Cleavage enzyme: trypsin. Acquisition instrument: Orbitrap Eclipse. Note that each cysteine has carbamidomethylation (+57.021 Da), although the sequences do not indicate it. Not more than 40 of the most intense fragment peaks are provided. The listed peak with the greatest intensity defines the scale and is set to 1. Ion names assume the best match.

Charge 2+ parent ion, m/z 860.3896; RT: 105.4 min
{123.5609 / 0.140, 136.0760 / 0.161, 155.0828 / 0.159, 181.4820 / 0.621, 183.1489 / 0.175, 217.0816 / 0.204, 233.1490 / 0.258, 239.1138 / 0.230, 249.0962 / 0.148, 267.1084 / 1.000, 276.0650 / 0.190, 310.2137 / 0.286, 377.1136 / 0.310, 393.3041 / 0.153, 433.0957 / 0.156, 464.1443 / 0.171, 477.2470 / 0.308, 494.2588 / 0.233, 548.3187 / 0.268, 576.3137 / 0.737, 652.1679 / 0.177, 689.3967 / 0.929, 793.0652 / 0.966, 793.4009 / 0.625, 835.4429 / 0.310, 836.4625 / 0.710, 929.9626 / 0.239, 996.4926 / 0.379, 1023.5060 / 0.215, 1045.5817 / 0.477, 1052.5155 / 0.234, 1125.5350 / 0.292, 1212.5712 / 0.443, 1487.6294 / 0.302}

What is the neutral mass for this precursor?
The expression (m/z − 1.00728) × 2 evaluates to 1718.765 Da.

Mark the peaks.
217.0816 -> ES internal; 233.1490 -> y(2); 239.1138 -> a(2); 249.0962 -> b(2)-H2O; 267.1084 -> b(2); 276.0650 -> CD internal; 310.2137 -> PLV internal; 377.1136 -> CES internal; 464.1443 -> SCDT internal; 477.2470 -> b(4); 548.3187 -> a(5); 576.3137 -> b(5); 689.3967 -> b(6); 836.4625 -> b(7); 996.4926 -> b(8); 1125.5350 -> b(9); 1212.5712 -> b(10); 1487.6294 -> b(12)

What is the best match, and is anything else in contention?
HEPLVLFCESCDTL 0.99

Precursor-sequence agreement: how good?
The mass error is +0.1 ppm, as the calculated m/z is 860.3895.